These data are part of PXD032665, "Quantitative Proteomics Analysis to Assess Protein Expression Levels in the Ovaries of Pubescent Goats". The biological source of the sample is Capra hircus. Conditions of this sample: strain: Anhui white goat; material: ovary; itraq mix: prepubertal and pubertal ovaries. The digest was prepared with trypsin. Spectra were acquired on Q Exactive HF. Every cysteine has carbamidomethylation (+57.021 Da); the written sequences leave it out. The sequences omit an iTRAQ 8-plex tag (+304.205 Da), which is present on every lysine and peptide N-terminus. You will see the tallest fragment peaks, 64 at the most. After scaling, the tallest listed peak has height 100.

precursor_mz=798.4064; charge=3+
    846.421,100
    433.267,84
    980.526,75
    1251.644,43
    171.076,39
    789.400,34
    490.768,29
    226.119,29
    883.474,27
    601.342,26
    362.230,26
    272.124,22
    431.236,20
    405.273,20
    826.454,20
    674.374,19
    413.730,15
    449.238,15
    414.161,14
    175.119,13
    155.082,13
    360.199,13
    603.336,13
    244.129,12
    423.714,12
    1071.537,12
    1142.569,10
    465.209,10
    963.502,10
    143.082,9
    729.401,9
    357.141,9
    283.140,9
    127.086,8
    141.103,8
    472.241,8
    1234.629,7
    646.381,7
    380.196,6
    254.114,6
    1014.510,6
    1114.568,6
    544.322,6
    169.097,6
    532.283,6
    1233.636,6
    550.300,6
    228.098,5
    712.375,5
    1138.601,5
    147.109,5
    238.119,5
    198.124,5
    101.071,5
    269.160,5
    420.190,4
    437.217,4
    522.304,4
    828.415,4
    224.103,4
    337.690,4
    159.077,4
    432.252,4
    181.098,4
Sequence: GAP(+15.99)GADGPAGAP(+15.99)GTPGPQGIAGQR
Assignment confidence: 75%
Close rivals: anything else (25%)
Precursor neutral mass: 2392.197 Da
Fragment matches:
101.07 → Imm-Q
127.09 → GP-CO internal
141.10 → PA-CO internal
143.08 → P(+15.99)G-CO internal
155.08 → GP internal
159.08 → GT internal
169.10 → PA internal
171.08 → P(+15.99)G internal
175.12 → y1
198.12 → PQ-CO internal
226.12 → PQ internal
254.11 → P(+15.99)GT-H2O internal
272.12 → P(+15.99)GT internal
283.14 → GPQ internal
357.14 → P(+15.99)GAD internal
360.20 → y3
362.23 → b1
405.27 → a2
413.73 → y8(2+)
414.16 → P(+15.99)GADG internal
431.24 → y4
433.27 → b2
437.22 → PGPQG internal
490.77 → y10(2+)
532.28 → y11-H2O(2+)
544.32 → y5
550.30 → PGPQGI internal
601.34 → y6
603.34 → b4
646.38 → a5
674.37 → b5
712.38 → y7-NH3
729.40 → y7
789.40 → b6
826.45 → y8
828.42 → b7-H2O
846.42 → b7
883.47 → y9
963.50 → y10-NH3
980.53 → y10
1014.51 → b9
1071.54 → b10
1138.60 → y12
1142.57 → b11
1233.64 → y13-H2O
1234.63 → y13-NH3
1251.64 → y13